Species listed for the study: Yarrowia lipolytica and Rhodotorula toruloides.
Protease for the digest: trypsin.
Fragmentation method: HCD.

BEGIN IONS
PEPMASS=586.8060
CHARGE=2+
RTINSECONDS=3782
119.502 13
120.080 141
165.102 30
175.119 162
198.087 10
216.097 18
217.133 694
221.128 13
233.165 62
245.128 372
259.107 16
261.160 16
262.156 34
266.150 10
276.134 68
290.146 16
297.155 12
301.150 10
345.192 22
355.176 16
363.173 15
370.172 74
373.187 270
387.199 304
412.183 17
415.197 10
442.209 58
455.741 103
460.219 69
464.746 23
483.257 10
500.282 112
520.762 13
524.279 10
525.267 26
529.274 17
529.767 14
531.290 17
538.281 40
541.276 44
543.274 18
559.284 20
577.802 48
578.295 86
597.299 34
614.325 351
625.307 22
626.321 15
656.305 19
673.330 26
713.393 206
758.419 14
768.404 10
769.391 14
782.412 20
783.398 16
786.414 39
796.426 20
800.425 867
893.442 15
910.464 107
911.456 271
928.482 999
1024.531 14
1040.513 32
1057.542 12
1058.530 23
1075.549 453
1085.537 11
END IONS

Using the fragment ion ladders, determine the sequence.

Taking the precursor at m/z 586.8060 with its charge of 2+, we get a neutral mass of 1171.597 Da.

Here is the y series, read from the C-terminus and starting from water plus a proton (19.018):
y1 175.119: +156.101 = R
y2 290.146: +115.027 = D
y3 387.199: +97.053 = P
y4 500.282: +113.083 = L/I
y5 614.325: +114.043 = N
y6 713.393: +99.068 = V
y7 800.425: +87.032 = S
y8 928.482: +128.057 = Q
y9 1075.549: +147.067 = F
Difference between MH+ and the last y ion: 97.06 = P

b fragments, read from the N-terminus, starting with one proton (1.007):
b2 245.128: +244.121 = possibly F + P, or L/I + M (order not shown)
b3 373.187: +128.059 = Q
b4 460.219: +87.032 = S
b5 559.284: +99.065 = V
b6 673.330: +114.046 = N
b7 786.414: +113.084 = L/I
Last b ion to MH+ minus water: 368.18 = an unread stretch

Record: peptide PFQSVNLPDR, matched; mass 1171.599 Da, calculated. Caveat: nothing in these steps tells L from I.

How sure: 99%
Ions assigned: imm(F) (120.080) | y1 (175.119) | int QS-H2O (198.087) | int QS (216.097) | a2 (217.133) | b2 (245.128) | int FQ (276.134) | y2 (290.146) | int SVN (301.150) | a3 (345.192) | b3-H2O (355.176) | y3-NH3 (370.172) | b3 (373.187) | y3 (387.199) | b4-H2O (442.209) | y8-H2O++ (455.741) | b4 (460.219) | y8++ (464.746) | y4-NH3 (483.257) | y4 (500.282) | y9-H2O++ (529.274) | y9-NH3++ (529.767) | a5 (531.290) | y9++ (538.281) | b5-H2O (541.276) | b5 (559.284) | precursor-H2O++ (577.802) | precursor-NH3++ (578.295) | y5-NH3 (597.299) | y5 (614.325) | b6-NH3 (656.305) | b6 (673.330) | y6 (713.393) | a7 (758.419) | b7-H2O (768.404) | b7-NH3 (769.391) | y7-H2O (782.412) | y7-NH3 (783.398) | b7 (786.414) | y7 (800.425) | y8-NH3 (911.456) | y8 (928.482) | y9-H2O (1057.542) | y9-NH3 (1058.530) | y9 (1075.549)